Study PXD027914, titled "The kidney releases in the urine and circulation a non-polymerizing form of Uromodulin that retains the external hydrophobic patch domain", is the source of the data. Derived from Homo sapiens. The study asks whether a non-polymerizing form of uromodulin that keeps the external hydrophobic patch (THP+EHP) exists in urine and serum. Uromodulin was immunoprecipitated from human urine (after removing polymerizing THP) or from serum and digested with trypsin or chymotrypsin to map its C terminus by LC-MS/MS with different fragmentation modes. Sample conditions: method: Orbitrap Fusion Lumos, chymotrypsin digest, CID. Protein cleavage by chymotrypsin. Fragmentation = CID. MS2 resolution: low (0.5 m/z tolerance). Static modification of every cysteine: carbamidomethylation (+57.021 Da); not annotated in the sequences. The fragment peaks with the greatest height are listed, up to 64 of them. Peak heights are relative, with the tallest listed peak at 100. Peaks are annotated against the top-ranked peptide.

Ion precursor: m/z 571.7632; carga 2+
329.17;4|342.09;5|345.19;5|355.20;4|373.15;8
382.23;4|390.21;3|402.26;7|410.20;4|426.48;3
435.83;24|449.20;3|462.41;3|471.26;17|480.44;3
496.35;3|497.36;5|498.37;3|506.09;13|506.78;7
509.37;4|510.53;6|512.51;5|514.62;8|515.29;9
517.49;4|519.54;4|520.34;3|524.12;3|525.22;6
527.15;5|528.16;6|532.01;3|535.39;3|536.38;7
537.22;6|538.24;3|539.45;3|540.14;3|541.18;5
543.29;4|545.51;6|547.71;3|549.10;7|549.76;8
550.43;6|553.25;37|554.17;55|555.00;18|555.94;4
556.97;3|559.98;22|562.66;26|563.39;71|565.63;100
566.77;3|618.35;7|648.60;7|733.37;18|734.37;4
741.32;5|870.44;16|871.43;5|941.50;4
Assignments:
y3	402.26
y5	618.35
y6	733.37
y7	870.44
y7(2+)	435.83
y8	941.50
y8(2+)	471.26
y9(2+)	514.62
b4	410.20
b5	525.22
b7	741.32
a4	382.23
prec-H2O(2+)	562.66
y6 13C	734.37
y7 13C	871.43
Peptide: NSAHDTDRNL
Posterior probability: 0.99
Lower-ranked matches: none found
PTMs: none | Chemical formula: C44H71N17O19 | Error: +0.6 ppm | Matched intensity: 23% | Cleavages seen: 6 of 9 | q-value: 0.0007 | Source protein: Protein-glutamine gamma-glutamyltransferase E (TGM3, Q08188) | Residues: 298-307 | Protein's organism: Homo sapiens | Order taken from the database: T6-D7, R8-L10